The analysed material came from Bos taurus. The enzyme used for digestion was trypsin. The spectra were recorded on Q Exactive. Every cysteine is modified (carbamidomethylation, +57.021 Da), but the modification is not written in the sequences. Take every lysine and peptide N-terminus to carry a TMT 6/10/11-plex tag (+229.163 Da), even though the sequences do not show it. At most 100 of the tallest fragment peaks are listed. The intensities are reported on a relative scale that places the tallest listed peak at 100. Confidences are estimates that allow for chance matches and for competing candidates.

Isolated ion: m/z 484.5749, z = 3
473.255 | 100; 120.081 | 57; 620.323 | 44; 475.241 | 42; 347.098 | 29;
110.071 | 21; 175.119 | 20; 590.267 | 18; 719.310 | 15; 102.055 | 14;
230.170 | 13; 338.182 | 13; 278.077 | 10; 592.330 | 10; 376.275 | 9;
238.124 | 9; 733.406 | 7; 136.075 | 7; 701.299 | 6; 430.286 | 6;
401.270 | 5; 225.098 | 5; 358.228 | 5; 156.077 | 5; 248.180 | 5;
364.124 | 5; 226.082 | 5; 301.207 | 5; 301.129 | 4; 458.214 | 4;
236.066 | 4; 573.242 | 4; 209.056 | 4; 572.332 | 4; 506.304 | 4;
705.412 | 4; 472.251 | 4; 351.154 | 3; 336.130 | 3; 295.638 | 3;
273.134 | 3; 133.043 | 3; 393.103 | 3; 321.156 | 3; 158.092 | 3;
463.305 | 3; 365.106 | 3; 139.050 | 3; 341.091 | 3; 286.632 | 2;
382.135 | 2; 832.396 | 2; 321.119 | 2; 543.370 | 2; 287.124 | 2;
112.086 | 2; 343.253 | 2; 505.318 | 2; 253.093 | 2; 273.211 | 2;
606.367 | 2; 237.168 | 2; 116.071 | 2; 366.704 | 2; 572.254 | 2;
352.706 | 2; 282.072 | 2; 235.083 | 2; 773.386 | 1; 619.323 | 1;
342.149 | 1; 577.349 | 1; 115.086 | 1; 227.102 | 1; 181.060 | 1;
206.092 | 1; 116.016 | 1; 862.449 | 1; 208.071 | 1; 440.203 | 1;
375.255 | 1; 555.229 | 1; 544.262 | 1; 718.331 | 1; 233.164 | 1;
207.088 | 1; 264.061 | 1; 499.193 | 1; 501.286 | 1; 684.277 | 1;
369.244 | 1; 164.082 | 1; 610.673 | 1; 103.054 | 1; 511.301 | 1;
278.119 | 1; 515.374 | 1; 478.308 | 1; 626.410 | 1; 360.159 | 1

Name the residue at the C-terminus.
Arginine, i.e. R.

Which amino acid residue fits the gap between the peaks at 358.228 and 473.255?
Gap: 115.027 | Match: aspartate (D) | Residue mass: 115.027

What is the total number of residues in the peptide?
It has 10 residues.

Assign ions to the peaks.
175.119 is y1 | 338.182 is y2 | 475.241 is y3 | 238.124 is y3++ | 590.267 is y4 | 295.638 is y4++ | 719.310 is y5 | 360.159 is y5++ | 832.396 is y6 | 301.207 is b1 | 358.228 is b2 | 473.255 is b3 | 620.323 is b4 | 733.406 is b5 | 862.449 is b6 | 158.092 is y1-NH3 | 321.156 is y2-NH3 | 458.214 is y3-NH3 | 572.254 is y4-H2O | 573.242 is y4-NH3 | 287.124 is y4-NH3++ | 701.299 is y5-H2O | 351.154 is y5-H2O++ | 273.211 is a1 | 592.330 is a4 | 705.412 is a5 | 225.098 is internal-N(+0.98)H-CO | 253.093 is internal-N(+0.98)H | 273.134 is internal-HY-CO | 301.129 is internal-HY | 364.124 is internal-EN(+0.98)H-H2O | 382.135 is internal-EN(+0.98)H | 102.055 is Imm-E | 110.071 is Imm-H | 112.086 is Imm-R-NH3 | 120.081 is Imm-F | 136.075 is Imm-Y | 230.170 is tag ion

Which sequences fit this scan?
AGDFLEN(+0.98)HYR
Probability correct: 99%

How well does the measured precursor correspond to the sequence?
Against the calculated m/z of 484.5754, the error is -1.0 ppm.

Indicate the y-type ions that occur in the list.
y1, y2, y3, y4, y5 and y6.

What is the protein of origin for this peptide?
Complement C3 (C3, Q2UVX4), residues 1171 to 1180 (shared; other genes: 1).